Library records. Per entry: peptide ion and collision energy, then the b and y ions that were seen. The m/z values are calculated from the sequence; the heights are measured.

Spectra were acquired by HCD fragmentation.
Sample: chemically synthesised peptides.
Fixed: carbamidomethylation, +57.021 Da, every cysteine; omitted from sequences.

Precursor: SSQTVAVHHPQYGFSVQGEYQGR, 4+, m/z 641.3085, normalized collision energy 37
175.071 5 b2
175.119 10 y1
232.140 19 y2
262.135 5 y4++
303.130 5 b3
360.199 22 y3
404.178 12 b4
419.196 1 y7++
474.238 2 b9++
503.246 4 b5
523.262 49 y4
574.283 4 b6
586.794 11 b11++
614.291 1 y11++
652.305 17 y5
668.326 8 b12++
673.352 2 b7
696.836 20 b13++
709.326 100 y6
770.371 12 b14++
810.410 5 b8
813.887 11 b15++
837.385 30 y7
863.421 2 b16++
947.469 14 b9
1172.581 3 b11

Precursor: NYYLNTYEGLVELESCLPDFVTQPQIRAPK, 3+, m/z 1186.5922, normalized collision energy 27
244.166 5 y2
278.114 53 b2
405.253 5 y7++
441.177 100 b3
471.304 6 y4
519.806 5 y9++
554.261 18 b4
642.875 4 y11++
748.915 17 y13++
769.352 12 b6
809.499 39 y7
928.988 6 y16++
937.558 8 y8
993.509 9 y17++
1038.605 17 y9
1050.051 10 y18++
1114.573 16 y19++
1164.107 18 y20++
1220.649 5 y21++
1249.160 29 y22++
1284.742 9 y11
1313.681 22 y23++
1395.213 12 y24++
1445.736 14 y25++
1496.822 17 y13
1502.758 21 y26++
1559.300 15 y27++
1640.832 10 y28++

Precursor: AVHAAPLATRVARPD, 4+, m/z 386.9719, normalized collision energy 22
134.045 31 y1
171.113 3 b2
231.098 3 y2
274.153 27 b6++
365.880 23 y10+++
366.214 7 b8++
379.209 7 b4
387.199 54 y3
407.730 12 y7++
443.249 100 y8++
450.246 25 b5
458.925 4 y13+++
494.788 13 b10++
499.791 38 y9++
547.299 6 b6
548.317 20 y10++

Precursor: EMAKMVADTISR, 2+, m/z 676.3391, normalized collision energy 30
175.119 12 y1
261.090 18 b2
262.151 3 y2
332.127 7 b3
460.222 3 b4
476.283 25 y4
510.779 29 y9++
546.298 20 y10++
591.310 12 y5
611.818 12 y11++
662.347 59 y6
690.331 9 b6
761.415 75 y7
876.395 5 b8
892.456 100 y8
1020.551 21 y9
1091.588 16 y10

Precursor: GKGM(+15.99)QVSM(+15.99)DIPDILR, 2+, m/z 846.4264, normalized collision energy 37
175.119 68 y1
186.124 26 b2
288.203 14 y2
390.181 6 b4
401.287 78 y3
516.314 6 y4
613.367 95 y5
617.308 4 b6
726.451 100 y6
841.478 27 y7
988.513 12 y8
1075.545 43 y9
1174.614 12 y10

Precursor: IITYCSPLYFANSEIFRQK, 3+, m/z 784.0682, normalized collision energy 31
147.113 14 y1
227.175 100 b2
275.171 6 y2
328.223 28 b3
346.216 4 y5++
431.272 10 y3
511.275 4 y8++
578.341 22 y4
620.328 8 y10++
651.317 3 b5
691.425 16 y5
701.859 17 y11++
806.928 84 y13++
820.468 12 y6
835.402 3 b7
850.444 53 y14++
907.500 20 y7
930.459 71 y15++
948.486 5 b8
1011.991 22 y16++
1021.543 34 y8
1062.515 77 y17++
1092.580 41 y9
1111.549 4 b9
1119.057 5 y18++
1239.648 62 y10
1402.711 30 y11
1515.795 6 y12
1612.848 25 y13
1699.880 9 y14

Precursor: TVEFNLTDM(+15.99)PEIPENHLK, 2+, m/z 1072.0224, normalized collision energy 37
201.123 48 b2
260.197 7 y2
330.166 36 b3
397.256 16 y3
477.234 4 b4
511.299 16 y4
591.277 35 b5
704.361 6 b6
737.394 100 y6
850.478 11 y7
1076.573 23 y9
1338.636 3 y11

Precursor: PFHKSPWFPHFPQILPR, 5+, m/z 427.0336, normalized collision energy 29
136.589 2 y2++
175.119 23 y1
193.132 1 y3++
245.128 5 b2
255.645 1 b4++
272.172 100 y2
299.161 1 b5++
382.187 8 b3
385.256 22 y3
421.214 4 b10+++
440.727 4 b7++
470.237 11 b11+++
498.340 10 y4
502.587 6 b12+++
510.282 4 b4
514.261 6 b8++
545.274 18 b13+++
562.787 2 b9++
597.314 3 b5
631.317 19 b10++
704.851 23 b11++
753.378 3 b12++
817.407 19 b13++
1027.515 3 b8

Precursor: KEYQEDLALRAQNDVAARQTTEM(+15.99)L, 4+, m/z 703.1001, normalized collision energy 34
132.102 59 y1
258.145 17 b2
279.137 38 y2
421.208 15 b3
549.267 10 b4
623.825 12 b10++
691.355 16 b18+++
723.373 19 b12++
767.724 21 b20+++
780.394 10 b13++
793.336 30 b6
801.407 23 b21+++
837.908 89 b14++
844.421 100 b22+++
887.442 21 b15++
893.433 25 b23+++

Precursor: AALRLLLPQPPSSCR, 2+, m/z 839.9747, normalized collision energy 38
143.081 4 b2
175.119 36 y1
256.166 13 b3
335.150 5 y2
412.267 30 b4
422.182 8 y3
525.351 6 b5
606.266 4 y5
638.435 20 b6
703.319 41 y6
751.519 45 b7
928.431 100 y8
976.630 49 b9
1041.515 29 y9
1154.599 20 y10
1267.683 20 y11

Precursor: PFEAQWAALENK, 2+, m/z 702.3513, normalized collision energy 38
147.113 48 y1
245.128 100 b2
261.156 68 y2
374.171 77 b3
390.198 23 y3
445.208 37 b4
503.282 44 y4
573.267 12 b5
574.320 33 y5
645.357 29 y6
759.346 9 b6
830.383 8 b7
831.436 23 y7
901.420 8 b8
1030.532 9 y9
1159.574 10 y10
1306.643 6 y11

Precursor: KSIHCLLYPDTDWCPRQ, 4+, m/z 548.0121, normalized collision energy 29
147.076 34 y1
200.619 8 y3++
280.634 6 y4++
303.178 3 y2
370.200 8 b6++
373.674 13 y5++
400.230 100 y3
426.742 15 b7++
466.277 4 b4
508.273 39 b8++
556.800 3 b9++
560.261 54 y4
614.313 14 b10++
664.837 3 b11++
722.350 29 b12++
739.392 7 b6
746.340 32 y5
815.390 8 b13++
852.476 17 b7
861.367 9 y6
862.382 4 y13++
1015.539 33 b8